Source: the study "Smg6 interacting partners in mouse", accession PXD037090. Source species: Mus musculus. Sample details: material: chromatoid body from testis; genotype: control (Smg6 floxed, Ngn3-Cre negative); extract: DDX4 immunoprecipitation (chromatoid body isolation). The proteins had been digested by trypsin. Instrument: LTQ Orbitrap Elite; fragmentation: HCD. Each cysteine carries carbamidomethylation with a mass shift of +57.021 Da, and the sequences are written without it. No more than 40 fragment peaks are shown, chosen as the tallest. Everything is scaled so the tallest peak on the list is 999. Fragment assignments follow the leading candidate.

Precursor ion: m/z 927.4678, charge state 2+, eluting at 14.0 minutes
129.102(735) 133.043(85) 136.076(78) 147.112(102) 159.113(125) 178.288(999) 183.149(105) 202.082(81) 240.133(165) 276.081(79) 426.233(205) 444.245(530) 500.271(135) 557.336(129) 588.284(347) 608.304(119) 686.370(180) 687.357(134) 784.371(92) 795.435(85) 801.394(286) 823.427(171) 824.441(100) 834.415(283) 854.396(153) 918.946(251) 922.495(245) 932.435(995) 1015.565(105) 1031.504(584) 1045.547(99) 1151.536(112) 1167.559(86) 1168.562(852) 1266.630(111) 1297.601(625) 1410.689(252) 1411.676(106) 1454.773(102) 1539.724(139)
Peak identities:
y5: 588.28
y6 +V: 687.36
y7 +N: 801.39
y8 +M: 932.44
y9 +V: 1031.50
y10 +H: 1168.56
y11 +E: 1297.60
y12 +I: 1410.69
y13 +E: 1539.72
y14++ +K: 834.42
b4: 444.25
b6 +IE: 686.37
b7 +H: 823.43
b8 +V: 922.50
y7-NH3: 784.37
y10-NH3: 1151.54
b4-H2O: 426.23
a2: 159.11
a7: 795.44
p-NH3++: 918.95
internal KEIE: 500.27
Interpretation: SVKEIEHVMNVGNQNR
Estimated confidence: 99%
Formula: C76H128N26O26S | Mass error: -0.2 ppm | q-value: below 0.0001 | Protein match: Kinesin-like protein KIF3B (Kif3b, Q61771) | Protein's organism: Mus musculus | Residues the ladder does not order: S1-V2, G12-R16